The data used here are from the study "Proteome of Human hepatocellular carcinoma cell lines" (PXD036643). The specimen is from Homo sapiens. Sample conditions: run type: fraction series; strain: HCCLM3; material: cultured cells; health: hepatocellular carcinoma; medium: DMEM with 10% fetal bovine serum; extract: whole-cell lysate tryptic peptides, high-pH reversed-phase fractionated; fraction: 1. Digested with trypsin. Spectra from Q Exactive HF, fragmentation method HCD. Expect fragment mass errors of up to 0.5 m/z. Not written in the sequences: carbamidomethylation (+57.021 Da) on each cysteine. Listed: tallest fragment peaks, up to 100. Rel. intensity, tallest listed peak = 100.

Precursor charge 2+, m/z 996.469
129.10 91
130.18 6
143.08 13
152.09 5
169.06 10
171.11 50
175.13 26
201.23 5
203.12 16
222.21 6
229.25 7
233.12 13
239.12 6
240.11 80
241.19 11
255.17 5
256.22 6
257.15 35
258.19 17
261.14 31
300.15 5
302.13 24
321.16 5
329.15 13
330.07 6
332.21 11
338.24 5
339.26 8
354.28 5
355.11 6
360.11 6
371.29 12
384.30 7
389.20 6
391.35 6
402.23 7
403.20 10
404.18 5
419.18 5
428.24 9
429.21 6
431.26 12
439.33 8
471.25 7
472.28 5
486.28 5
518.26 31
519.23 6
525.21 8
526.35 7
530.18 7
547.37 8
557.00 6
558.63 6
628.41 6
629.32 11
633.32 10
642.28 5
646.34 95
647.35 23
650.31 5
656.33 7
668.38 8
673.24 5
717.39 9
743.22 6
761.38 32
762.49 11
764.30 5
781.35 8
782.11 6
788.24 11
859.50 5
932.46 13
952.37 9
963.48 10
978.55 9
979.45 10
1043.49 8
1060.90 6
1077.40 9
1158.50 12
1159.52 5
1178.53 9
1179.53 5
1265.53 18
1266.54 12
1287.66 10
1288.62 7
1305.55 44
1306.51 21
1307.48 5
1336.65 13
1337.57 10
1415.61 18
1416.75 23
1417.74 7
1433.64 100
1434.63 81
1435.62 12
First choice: VAMEKPASTNSDDVRDEK
ID confidence: 99%
Alternative assignments: none
Mods: none
Molecular formula: C80H134N24O33S
Calculated monoisotopic mass: 1990.9266 Da
Bond coverage: 12 of 17
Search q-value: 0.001
Protein match: Glucose-6-phosphate 1-dehydrogenase (G6PD, P11413)
Residues: 271-288
Protein's organism: Homo sapiens
Precursor neutral mass: 1990.923 Da
Cleavage: one end was not made by the enzyme
Stretches of unproven order: V1-A2, S11-D12, R15-K18
Matched peaks: y1-H2O (129.10); a2 (143.08); b2 (171.11); b3 (302.13); a4 (403.20); b4 (431.26); y4 (547.37); y5-NH3 (629.32); y11++ (633.32); y5 (646.34); y5 iso1 (647.35); b6 (656.33); y13++ (717.39); y6 (761.38); y6 iso1 (762.49); y14++ (781.35); y8 (963.48); y9 (1077.40); y10 (1178.53); y10 iso1 (1179.53); y11 (1265.53); y11 iso1 (1266.54); y12 (1336.65); y12 iso1 (1337.57); y13-H2O (1415.61); y13 (1433.64); y13 iso1 (1434.63)